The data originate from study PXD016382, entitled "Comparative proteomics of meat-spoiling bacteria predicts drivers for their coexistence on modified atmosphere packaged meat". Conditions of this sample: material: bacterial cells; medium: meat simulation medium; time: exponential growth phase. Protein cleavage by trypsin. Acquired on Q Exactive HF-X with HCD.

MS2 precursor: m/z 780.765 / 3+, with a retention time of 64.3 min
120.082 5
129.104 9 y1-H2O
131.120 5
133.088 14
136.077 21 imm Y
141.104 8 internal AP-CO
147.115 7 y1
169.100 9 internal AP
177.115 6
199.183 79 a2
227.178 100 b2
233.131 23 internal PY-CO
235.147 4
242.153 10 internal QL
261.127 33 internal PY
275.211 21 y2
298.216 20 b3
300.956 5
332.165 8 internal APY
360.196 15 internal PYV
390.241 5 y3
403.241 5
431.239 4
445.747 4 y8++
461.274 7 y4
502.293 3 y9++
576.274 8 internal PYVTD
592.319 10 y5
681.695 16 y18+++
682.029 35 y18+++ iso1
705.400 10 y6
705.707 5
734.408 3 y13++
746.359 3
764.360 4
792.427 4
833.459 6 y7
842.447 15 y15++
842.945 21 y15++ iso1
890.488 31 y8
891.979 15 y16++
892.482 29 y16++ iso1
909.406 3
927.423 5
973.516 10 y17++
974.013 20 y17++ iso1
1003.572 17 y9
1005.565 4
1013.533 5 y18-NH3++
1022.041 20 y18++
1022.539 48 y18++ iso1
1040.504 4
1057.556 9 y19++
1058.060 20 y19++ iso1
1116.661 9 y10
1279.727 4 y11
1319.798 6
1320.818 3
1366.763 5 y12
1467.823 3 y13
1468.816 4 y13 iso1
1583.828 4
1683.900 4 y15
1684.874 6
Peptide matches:
* LLAPYVTDTSYLLGQLMADKK 99%
Calculated monoisotopic mass: 2339.2447 Da
Intensity explained: 89%
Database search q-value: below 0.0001